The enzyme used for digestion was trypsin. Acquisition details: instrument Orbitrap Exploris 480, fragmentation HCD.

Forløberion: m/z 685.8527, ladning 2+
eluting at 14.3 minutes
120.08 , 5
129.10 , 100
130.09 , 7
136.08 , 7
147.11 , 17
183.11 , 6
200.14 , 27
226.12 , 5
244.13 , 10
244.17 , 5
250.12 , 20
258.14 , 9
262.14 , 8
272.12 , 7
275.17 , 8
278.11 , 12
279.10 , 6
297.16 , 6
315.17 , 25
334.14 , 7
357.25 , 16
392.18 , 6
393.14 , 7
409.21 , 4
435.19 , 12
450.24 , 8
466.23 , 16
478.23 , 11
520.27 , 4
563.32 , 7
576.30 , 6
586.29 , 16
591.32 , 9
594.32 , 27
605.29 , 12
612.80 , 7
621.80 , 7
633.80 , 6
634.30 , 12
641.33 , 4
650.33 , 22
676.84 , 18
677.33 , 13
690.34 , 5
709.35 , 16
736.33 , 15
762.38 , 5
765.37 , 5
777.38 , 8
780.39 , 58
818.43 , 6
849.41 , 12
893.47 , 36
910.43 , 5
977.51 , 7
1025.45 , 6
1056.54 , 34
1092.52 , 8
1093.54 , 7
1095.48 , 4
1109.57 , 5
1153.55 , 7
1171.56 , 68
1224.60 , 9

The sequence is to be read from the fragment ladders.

The precursor appears at m/z 685.8527 with charge 2+; its neutral mass is 1369.691 Da.

y ions read from the C-terminal end; the starting point is water plus a proton (19.018):
y1 147.11: +128.09 = K
y2 262.14: +115.03 = D
y3 409.21: +147.07 = F
y4 466.23: +57.02 = G
y5 594.32: +128.09 = K
y6 709.35: +115.03 = D
y7 780.39: +71.04 = A
y8 893.47: +113.08 = L/I
y9 1056.54: +163.07 = Y
y10 1171.56: +115.02 = D
How far from the last y ion to MH+? 199.14 = possibly A + K (order not shown)

Here is the b series, read from the N-terminus and starting from a proton (1.007):
b2 200.14: +199.13 = possibly A + K (order not shown)
b3 315.17: +115.03 = D
b4 478.23: +163.06 = Y
b5 591.32: +113.09 = L/I
b(n) 777.38: +186.06 = possibly W, or A + D, or E + G (order not shown)
b(n) 1109.57: +332.19 = an unread stretch
From the final b ion to the whole peptide (MH+ minus water): 243.12 = possibly D + K, or G + W, or R + S (order not shown)

Reading, N- to C-terminus: [199.13]DYLADKGFDK (unresolved stretches are given as masses). Read L as L or I.

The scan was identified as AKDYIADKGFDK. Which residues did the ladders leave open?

199.13 Da is AK, whose residues add up to 199.132.
Whole peptide: calculated 1369.688 Da, measured 1369.691.

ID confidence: 99%
Marked peaks: 120.08 is imm. F, 129.10 is y(1)-H2O+, 130.09 is y(1)-NH3+, 136.08 is imm. Y, 147.11 is y(1)+, 183.11 is b(2)-NH3+, 200.14 is b(2)+, 244.13 is y(2)-H2O+, 262.14 is y(2)+, 297.16 is b(3)-H2O+, 315.17 is b(3)+, 392.18 is y(3)-NH3+, 409.21 is y(3)+, 450.24 is a(4)+, 466.23 is y(4)+, 478.23 is b(4)+, 563.32 is a(5)+, 586.29 is y(10)++, 591.32 is b(5)+, 594.32 is y(5)+, 612.80 is b(11)++, 641.33 is y(11)-H2O++, 650.33 is y(11)++, 709.35 is y(6)+, 762.38 is y(7)-H2O+, 777.38 is b(7)+, 780.39 is y(7)+, 893.47 is y(8)+, 1056.54 is y(9)+, 1109.57 is b(10)+, 1153.55 is y(10)-H2O+, 1171.56 is y(10)+
Probable co-eluting peptide: NYDKLMSQDQK (2+), giving 275.17 is y(2)+, 278.11 is b(2)+, 393.14 is b(3)+, 605.29 is y(5)+, 736.33 is y(6)+, 849.41 is y(7)+, 977.51 is y(8)+, 1095.48 is b(9)+